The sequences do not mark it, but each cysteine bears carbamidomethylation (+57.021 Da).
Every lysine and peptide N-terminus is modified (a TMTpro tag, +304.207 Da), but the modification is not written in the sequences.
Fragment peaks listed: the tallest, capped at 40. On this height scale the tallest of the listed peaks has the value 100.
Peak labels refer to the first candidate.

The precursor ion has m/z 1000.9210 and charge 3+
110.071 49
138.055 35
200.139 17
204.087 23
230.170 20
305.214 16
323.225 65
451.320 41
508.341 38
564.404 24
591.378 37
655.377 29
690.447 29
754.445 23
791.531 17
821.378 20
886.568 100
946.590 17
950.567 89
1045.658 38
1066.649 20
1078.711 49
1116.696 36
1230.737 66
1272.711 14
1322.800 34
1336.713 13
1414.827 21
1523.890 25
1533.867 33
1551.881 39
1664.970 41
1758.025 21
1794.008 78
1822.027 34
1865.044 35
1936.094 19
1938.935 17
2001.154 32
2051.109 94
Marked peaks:
* 305.214 = intact tag
* 451.320 = y1
* 564.404 = y2
* 791.531 = y5
* 1066.649 = y8
* 1078.711 = b4
* 1322.800 = b6
* 1758.025 = b11-CH4SO
* 1822.027 = b11
Sequences that fit:
1. KVLEPM[+15.9949]PTTAEISTSGAVLK - high
Modified residues: oxidation on M6 | Elemental formula: C115[13C]21H233N25[15N]6O40S | Monoisotopic mass: 2999.7398 Da | Share of listed intensity explained: 18% | Protein match: Contactin-1 (Cntn1, Q63198) | Protein's organism: Rattus norvegicus

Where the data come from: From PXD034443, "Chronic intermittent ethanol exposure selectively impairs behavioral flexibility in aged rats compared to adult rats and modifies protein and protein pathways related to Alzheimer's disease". Derived from Rattus norvegicus. Sample details: material: hippocampus; time: young adult (8 weeks old at start); tmt mix: ethanol gavage and water gavage rats; fraction: 9. The peptides result from digestion with trypsin. These spectra were measured on Q Exactive HF.